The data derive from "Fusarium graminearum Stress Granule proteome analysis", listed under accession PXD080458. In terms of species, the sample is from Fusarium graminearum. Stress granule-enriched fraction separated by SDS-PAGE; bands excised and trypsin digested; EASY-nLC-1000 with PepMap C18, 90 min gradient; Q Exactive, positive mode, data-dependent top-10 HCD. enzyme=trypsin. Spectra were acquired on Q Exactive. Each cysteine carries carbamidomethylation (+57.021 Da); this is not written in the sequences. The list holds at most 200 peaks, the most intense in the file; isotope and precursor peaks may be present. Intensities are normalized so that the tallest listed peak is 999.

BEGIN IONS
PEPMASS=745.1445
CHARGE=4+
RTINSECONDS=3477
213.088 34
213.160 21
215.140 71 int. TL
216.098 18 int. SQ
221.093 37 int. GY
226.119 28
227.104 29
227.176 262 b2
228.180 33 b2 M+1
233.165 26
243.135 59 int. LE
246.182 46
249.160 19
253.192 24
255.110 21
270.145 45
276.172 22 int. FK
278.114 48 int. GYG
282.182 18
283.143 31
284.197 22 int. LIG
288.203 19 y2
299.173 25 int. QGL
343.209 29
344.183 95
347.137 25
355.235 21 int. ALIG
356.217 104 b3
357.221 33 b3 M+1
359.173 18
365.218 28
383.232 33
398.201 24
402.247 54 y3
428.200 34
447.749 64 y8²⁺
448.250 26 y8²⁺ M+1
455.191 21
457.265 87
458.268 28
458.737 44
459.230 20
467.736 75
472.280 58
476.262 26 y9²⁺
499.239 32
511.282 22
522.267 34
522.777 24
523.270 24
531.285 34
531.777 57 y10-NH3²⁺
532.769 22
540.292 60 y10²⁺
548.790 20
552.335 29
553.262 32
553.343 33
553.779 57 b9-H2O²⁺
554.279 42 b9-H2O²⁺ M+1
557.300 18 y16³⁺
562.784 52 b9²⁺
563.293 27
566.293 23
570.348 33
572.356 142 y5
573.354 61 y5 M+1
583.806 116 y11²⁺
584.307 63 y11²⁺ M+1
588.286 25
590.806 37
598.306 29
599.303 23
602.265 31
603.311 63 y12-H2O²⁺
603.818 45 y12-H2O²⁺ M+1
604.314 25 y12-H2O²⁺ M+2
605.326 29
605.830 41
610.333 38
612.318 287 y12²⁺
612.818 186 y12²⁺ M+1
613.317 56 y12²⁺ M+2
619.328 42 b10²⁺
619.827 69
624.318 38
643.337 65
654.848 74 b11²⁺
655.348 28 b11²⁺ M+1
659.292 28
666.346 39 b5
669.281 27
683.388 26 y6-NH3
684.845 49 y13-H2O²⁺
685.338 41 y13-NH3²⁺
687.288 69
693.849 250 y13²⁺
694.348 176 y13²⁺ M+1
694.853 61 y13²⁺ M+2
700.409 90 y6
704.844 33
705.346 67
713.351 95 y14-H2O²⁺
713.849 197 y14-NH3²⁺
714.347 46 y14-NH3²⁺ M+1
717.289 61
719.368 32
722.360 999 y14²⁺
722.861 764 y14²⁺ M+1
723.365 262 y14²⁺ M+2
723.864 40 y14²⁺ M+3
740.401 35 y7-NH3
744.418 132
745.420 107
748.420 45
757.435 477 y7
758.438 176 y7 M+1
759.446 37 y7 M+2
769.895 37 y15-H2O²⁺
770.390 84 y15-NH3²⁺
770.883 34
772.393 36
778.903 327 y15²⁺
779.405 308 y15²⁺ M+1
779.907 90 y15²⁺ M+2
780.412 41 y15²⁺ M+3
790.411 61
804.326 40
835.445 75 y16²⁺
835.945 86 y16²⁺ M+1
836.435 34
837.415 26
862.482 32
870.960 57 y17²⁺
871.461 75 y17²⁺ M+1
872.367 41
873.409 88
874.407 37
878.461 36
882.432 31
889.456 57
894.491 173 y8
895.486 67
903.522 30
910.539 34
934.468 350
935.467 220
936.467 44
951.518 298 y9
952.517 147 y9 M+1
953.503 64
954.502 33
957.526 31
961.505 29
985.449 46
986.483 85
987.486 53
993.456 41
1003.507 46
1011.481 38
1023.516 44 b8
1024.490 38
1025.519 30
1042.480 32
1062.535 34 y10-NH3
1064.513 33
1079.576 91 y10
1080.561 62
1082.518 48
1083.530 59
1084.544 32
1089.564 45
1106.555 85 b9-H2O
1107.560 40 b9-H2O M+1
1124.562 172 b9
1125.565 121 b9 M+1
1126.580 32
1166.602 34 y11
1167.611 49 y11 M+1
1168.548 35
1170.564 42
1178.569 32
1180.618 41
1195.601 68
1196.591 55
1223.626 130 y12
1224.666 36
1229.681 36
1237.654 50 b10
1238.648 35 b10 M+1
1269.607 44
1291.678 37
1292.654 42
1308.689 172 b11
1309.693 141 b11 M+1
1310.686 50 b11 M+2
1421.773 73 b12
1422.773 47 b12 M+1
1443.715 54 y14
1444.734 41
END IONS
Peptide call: LLEYFKNDTLALIGYGSQGHGQGLNLR
Confidence in the match: 99%
Mods: none
Molecular formula: C134H209N37O40
Mass error: +1.1 ppm
Matched intensity: 65%
Backbone bonds with an ion: 20 of 26
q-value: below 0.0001
Protein match: Ketol-acid reductoisomerase, mitochondrial (FUG_LOCUS35183, A0A4E9E472)
Neutral mass: 2976.549 Da
Order taken from the database: Y4-F5, K6-D8, G23-L24, L26-R27